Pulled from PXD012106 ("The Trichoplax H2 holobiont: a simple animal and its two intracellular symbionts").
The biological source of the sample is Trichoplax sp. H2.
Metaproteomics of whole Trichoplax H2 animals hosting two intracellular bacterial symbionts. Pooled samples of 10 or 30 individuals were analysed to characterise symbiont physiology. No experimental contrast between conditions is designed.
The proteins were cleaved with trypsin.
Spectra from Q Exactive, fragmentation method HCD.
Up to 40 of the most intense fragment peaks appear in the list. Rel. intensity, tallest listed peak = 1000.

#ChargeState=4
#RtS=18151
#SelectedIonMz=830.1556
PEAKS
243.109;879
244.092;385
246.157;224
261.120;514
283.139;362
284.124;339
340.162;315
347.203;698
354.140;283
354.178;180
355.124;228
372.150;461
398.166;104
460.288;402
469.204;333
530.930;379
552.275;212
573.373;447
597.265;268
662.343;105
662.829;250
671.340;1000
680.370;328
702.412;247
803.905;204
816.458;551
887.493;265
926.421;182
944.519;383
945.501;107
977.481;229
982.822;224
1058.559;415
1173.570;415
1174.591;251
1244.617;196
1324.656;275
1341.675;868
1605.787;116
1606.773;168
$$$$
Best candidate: (+42.01)-SNQPNQEQTEVKPTPANAPADNGANELLTAR - confident
Mods: acetylation on the N-terminus; Elemental formula: C137H221N43O53; Share of listed intensity explained: 79%; Cleavages seen: 14 of 30; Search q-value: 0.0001; From protein: Receptor expression-enhancing protein (TRIADDRAFT_37376, B3RSD9); Residues the ladder does not order: S1-N2, N5-A18, A20-D21, A30-R31
Interpreted peaks:
* 246.157 = y2
* 347.203 = y3
* 460.288 = y4
* 573.373 = y5
* 702.412 = y6
* 816.458 = y7
* 887.493 = y8
* 944.519 = y9
* 1058.559 = y10
* 1244.617 = y12
* 1341.675 = y13
* 671.340 = y13^2
* 982.822 = y28^3
* 244.092 = b2
* 372.150 = b3
* 469.204 = b4
* 1324.656 = y13-NH3
* 662.343 = y13-H2O^2
* 662.829 = y13-NH3^2
* 354.140 = b3-H2O
* 355.124 = b3-NH3
* 243.109 = int. NQ
* 283.139 = int. PAN
* 284.124 = int. PAD
* 340.162 = int. NQP
* 354.178 = int. PANA
* 398.166 = int. PADN
* 552.275 = int. PTPANA
* 597.265 = int. PNQEQ